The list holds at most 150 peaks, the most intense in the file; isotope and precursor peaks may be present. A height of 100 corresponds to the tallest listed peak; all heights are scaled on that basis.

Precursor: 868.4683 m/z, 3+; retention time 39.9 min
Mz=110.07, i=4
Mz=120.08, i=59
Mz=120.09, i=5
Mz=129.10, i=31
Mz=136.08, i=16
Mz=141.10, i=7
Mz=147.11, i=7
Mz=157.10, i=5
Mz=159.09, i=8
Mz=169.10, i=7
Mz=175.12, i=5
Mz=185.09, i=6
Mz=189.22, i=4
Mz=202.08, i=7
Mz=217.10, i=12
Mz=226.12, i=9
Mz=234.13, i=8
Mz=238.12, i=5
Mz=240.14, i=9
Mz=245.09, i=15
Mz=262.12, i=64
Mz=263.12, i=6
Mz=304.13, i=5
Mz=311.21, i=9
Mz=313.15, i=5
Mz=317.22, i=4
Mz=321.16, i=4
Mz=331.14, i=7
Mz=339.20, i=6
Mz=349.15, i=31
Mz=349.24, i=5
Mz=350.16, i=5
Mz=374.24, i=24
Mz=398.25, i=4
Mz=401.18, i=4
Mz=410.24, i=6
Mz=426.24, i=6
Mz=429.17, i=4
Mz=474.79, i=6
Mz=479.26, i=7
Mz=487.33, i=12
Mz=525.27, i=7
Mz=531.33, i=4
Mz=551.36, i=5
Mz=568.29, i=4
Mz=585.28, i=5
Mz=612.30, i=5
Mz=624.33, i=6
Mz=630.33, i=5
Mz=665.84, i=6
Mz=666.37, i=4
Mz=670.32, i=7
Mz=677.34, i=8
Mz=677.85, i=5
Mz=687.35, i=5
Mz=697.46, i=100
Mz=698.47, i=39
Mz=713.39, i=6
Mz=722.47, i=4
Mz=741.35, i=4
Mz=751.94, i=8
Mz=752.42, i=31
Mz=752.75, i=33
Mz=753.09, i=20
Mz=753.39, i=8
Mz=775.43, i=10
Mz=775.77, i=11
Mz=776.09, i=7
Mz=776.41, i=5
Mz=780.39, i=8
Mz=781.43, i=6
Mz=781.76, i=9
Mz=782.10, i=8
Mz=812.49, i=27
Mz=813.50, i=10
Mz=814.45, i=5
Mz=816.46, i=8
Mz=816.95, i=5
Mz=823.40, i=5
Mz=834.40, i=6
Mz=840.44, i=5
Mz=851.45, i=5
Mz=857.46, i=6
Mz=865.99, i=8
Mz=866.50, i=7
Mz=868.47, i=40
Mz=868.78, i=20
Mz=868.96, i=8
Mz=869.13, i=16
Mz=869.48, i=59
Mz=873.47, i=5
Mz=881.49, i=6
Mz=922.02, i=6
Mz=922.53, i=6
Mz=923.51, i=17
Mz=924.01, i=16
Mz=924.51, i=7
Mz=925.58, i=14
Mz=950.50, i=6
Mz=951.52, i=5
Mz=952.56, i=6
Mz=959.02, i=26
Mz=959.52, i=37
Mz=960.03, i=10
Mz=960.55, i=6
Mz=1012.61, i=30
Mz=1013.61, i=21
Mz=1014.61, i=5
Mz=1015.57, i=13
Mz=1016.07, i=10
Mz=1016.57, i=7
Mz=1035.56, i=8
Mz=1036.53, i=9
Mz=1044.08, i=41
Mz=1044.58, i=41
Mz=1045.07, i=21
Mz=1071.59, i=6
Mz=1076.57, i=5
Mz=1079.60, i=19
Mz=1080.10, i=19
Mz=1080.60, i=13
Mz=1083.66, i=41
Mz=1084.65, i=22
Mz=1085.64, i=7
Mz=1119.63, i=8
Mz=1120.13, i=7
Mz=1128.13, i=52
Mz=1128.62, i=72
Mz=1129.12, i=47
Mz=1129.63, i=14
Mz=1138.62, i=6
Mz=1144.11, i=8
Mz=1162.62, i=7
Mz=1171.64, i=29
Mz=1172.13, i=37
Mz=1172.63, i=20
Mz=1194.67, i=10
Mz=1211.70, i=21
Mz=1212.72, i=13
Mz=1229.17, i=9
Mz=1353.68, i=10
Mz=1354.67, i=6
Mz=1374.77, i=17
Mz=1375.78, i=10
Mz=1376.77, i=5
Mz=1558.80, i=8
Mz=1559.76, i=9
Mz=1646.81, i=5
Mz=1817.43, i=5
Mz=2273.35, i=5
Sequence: FNSPAGLADVEKYQASLDPILGGLK (prob. 99%)
Modifications: none | Error: +7.2 ppm | Matched intensity: 65% | Bond coverage: 21 of 24 | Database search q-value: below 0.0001 | Protein match: Alpha,alpha-trehalose-phosphate synthase [UDP-forming] A (DEACI_1038, A0A8S0Y270) | Observed mass: 2602.383 Da | Stretches of unproven order: F1-N2, P19-I20, G23-L24
Fragment assignments:
120.08 → immonium F
129.10 → y1-H2O
136.08 → immonium Y
141.10 → PA-CO internal
147.11 → y1
157.10 → SP-CO internal
169.10 → PA internal
185.09 → SP internal
202.08 → NS internal
226.12 → PAG internal
234.13 → a2
245.09 → b2-NH3
262.12 → b2
263.12 → b2 13C
313.15 → SPAG internal
317.22 → y3
321.16 → a3
331.14 → b3-H2O
339.20 → PAGL internal
349.15 → b3
349.24 → y7 2+
350.16 → b3 13C
374.24 → y4
410.24 → PAGLA internal
429.17 → b4-NH3
487.33 → y5
525.27 → PAGLAD internal
551.36 → PILGGL internal
670.32 → b7-NH3
687.35 → b7
697.46 → y7
698.47 → y7 13C
741.35 → b8-NH3
751.94 → y14 2+
752.42 → y22 3+
781.43 → y23 3+
781.76 → y23 3+ 13C
782.10 → y23 3+ 13C2
812.49 → y8
813.50 → y8 13C
816.46 → y15 2+
865.99 → y16 2+
866.50 → y16 2+ 13C
868.47 → parent 3+
923.51 → y17 2+
924.01 → y17 2+ 13C
924.51 → y17 2+ 13C2
925.58 → y9
950.50 → y18-NH3 2+
959.02 → y18 2+
959.52 → y18 2+ 13C
960.03 → y18 2+ 13C2
1012.61 → y10
1013.61 → y10 13C
1015.57 → y19 2+
1016.07 → y19 2+ 13C
1016.57 → y19 2+ 13C2
1035.56 → y20-NH3 2+
1044.08 → y20 2+
1044.58 → y20 2+ 13C
1079.60 → y21 2+
1080.10 → y21 2+ 13C
1080.60 → y21 2+ 13C2
1083.66 → y11
1119.63 → y22-NH3 2+
1120.13 → y22-NH3 2+ 13C
1128.13 → y22 2+
1144.11 → b22 2+
1162.62 → y23-H2O 2+
1171.64 → y23 2+
1172.13 → y23 2+ 13C
1172.63 → y23 2+ 13C2
1194.67 → y12-NH3
1211.70 → y12
1374.77 → y13
1375.78 → y13 13C
1376.77 → y13 13C2
Likely co-fragmented peptide: IKGTNPDLIWLPGYYNDDGLIVK, charge 3, m/z 868.80; its peaks: y8 873.47, b9 952.56, y9 1036.53, y12 1353.68

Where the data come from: Biological source: Acididesulfobacillus acetoxydans. Sample details: strain: DSM 29876; material: cells; medium: anoxic basal medium with glycerol and yeast extract; time: mid-exponential phase; treatment: nitrate as electron acceptor (20 mM nitrate). Proteins were subjected to digestion with trypsin. Peptides were fragmented with HCD and the spectra were recorded on Orbitrap Exploris 480.